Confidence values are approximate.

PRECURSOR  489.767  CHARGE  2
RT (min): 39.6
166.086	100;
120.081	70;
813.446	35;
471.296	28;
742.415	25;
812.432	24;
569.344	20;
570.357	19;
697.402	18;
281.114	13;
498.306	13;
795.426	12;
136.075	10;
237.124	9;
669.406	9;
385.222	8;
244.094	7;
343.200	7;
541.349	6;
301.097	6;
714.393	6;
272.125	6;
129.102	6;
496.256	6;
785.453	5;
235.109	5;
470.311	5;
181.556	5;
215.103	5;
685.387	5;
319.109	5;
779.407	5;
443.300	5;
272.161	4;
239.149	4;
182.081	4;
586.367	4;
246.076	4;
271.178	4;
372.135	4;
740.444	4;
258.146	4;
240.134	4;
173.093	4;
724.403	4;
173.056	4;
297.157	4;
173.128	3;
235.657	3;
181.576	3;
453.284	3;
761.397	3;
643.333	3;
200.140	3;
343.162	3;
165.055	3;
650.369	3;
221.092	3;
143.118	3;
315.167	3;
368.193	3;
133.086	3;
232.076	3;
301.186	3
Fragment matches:
ion	m/z
y1 +F	166.086
y2 +A	237.124
y8	779.407
b2 +KA	200.140
b3 +T	301.186
b5 +AV	471.296
b6 +V	570.357
b7 +D	685.387
b7++	343.200
b8 +G	742.415
b9 +A	813.446
y8-H2O	761.397
b5-H2O	453.284
b8-H2O	724.403
b9-H2O	795.426
a5	443.300
a9	785.453
int(DG)	173.056
int(AT)	173.093
int(VD)	215.103
int(DGA)	244.094
int(VDG)	272.125
int(TAV)	272.161
int(VDGA)	343.162
immonium F	120.081
Likeliest peptide: KATAVVDGAF (prob. 0.99)
Mods: none
Elemental formula: C44H71N11O14
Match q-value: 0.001
Source protein: Peroxiredoxin-2 (PRDX2, P32119)
Residues: 16-25
Organism: Homo sapiens
Observed mass: 977.519 Da
Order not fixed by the main ion series: K1-A2, A4-V5

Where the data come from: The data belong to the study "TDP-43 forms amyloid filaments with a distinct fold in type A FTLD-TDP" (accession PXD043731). The sample was obtained from Homo sapiens. The protease used was chymotrypsin. MS instrument: Orbitrap Eclipse | fragmentation: HCD.